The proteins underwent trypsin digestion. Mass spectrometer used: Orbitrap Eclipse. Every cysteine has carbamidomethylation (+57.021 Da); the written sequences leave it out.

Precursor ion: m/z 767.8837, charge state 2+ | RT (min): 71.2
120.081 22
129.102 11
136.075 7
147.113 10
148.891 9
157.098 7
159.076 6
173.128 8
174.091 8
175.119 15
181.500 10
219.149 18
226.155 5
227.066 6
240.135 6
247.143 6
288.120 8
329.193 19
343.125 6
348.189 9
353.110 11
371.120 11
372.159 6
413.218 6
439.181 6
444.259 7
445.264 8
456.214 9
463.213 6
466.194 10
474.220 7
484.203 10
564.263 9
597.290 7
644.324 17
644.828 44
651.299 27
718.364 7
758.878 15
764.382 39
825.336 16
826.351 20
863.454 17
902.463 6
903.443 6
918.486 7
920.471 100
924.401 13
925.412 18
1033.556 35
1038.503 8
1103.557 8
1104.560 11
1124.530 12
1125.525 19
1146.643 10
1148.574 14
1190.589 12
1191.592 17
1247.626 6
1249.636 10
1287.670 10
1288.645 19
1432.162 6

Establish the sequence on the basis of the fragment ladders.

Precursor at m/z 767.8837 and 2+, hence neutral mass 1533.753 Da.

For the y series, read from the C-terminus and start from water plus a proton (19.018):
y1 147.113: +128.095 = K
y3 348.189: +201.076 = possibly N + S
y4 463.213: +115.024 = D
y5 564.263: +101.050 = T
y6 651.299: +87.036 = S
y7 764.382: +113.083 = L/I
y8 863.454: +99.072 = V
y9 920.471: +57.017 = G
y10 1033.556: +113.085 = L/I
y11 1146.643: +113.087 = L/I
Gap between the last y ion and the whole peptide (MH+): 388.12 = a stretch of undetermined residues

So far the sequence reads [gap 388.12]LLGVLSTD[gap 201.076]K, with masses in place of the unread parts. Any L could be I.

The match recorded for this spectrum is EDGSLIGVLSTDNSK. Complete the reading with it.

EDGS accounts for the 388.12 gap (calc. 388.123).
NS accounts for the 201.076 gap (calc. 201.075).
Peptide mass: 1533.752 Da (calculated).

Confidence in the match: secure
Peak labels: [(129.102, "y1-H2O"), (147.113, "y1"), (227.066, "b2-H2O"), (348.189, "y3"), (371.120, "b4-H2O"), (463.213, "y4"), (484.203, "b5-H2O"), (564.263, "y5"), (597.290, "b6-H2O"), (651.299, "y6"), (758.878, "precursor-H2O^2"), (764.382, "y7"), (863.454, "y8"), (902.463, "y9-H2O"), (903.443, "y9-NH3"), (920.471, "y9"), (1033.556, "y10"), (1146.643, "y11")]